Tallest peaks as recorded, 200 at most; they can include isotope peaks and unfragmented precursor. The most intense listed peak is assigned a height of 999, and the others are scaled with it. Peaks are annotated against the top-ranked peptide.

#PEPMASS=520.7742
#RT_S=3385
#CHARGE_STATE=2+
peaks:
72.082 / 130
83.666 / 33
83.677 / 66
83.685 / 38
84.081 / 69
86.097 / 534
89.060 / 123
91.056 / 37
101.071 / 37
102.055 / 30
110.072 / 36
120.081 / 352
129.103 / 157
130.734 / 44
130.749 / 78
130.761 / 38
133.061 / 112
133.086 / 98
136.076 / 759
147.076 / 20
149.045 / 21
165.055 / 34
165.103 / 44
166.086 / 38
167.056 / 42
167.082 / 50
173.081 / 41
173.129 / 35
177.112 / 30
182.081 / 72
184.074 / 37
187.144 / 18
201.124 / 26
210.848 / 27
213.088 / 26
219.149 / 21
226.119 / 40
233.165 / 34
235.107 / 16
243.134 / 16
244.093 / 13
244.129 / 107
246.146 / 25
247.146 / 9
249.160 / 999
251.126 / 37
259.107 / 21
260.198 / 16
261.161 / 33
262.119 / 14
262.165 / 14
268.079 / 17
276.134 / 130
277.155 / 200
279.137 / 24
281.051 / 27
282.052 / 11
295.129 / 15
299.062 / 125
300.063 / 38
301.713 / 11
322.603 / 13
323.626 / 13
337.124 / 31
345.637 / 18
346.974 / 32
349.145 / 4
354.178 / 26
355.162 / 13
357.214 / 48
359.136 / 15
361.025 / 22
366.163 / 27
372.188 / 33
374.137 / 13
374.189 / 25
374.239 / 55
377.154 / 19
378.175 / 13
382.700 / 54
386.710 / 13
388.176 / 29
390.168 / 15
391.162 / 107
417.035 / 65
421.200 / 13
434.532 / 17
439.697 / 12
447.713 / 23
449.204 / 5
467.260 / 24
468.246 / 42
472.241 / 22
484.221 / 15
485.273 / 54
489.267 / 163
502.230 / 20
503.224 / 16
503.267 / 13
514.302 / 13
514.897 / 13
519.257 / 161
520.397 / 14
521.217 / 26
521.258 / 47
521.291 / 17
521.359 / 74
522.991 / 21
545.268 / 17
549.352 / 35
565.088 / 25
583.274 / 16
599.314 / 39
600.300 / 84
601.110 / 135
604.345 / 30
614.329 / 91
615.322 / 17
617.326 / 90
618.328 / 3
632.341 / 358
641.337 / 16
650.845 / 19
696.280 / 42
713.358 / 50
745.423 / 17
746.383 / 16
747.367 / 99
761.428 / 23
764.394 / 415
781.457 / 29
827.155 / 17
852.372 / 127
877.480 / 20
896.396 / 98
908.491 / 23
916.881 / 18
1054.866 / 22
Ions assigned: [(133.061, "y1 +N"), (246.146, "y2 +I"), (374.239, "y3 +K"), (489.267, "y4 +D"), (617.326, "y5 +Q"), (764.394, "y6 +F"), (382.700, "y6++"), (877.480, "y7 +I"), (277.155, "b2 +YI"), (908.491, "b7"), (357.214, "y3-NH3"), (472.241, "y4-NH3"), (599.314, "y5-H2O"), (600.300, "y5-NH3"), (746.383, "y6-H2O"), (747.367, "y6-NH3"), (374.189, "y6-NH3++"), (249.160, "a2"), (233.165, "internal-IF-CO"), (244.093, "internal-QD"), (244.129, "internal-DK"), (261.161, "internal-IF"), (276.134, "internal-FQ"), (372.188, "internal-QDK"), (391.162, "internal-FQD"), (485.273, "internal-QDKI"), (519.257, "internal-FQDK"), (84.081, "imm K-NH3"), (86.097, "imm L/I"), (101.071, "imm Q"), (120.081, "imm F"), (136.076, "imm Y"), (262.165, "internal-IF 13C"), (618.328, "y5 13C")]
Rank 1: YIFQDKIN, confident, 99%
Modifications: none
Elemental formula: C49H73N11O14
Explained intensity: 56%
Backbone bonds with an ion: 7 of 7
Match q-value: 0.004
Source protein: Serine/threonine-protein phosphatase 2A 55 kDa regulatory subunit B delta isoform (PPP2R2D, Q66LE6)
Protein positions: 446-453
Taxon: Homo sapiens
Measured neutral mass: 1039.534 Da

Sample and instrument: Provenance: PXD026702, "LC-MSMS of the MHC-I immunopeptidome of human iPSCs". The sample under study is from Homo sapiens. The study profiles MHC class I-presented peptides of human induced pluripotent stem cells to find pluripotency-associated peptides that could serve as shared tumor-specific antigens. Three iPSC lines were analysed either untreated or after interferon gamma treatment to raise MHC-I levels, each in two technical injections. Peptides analyzed as is, no protease digest. The mass spectrometer used for acquisition was Q Exactive HF.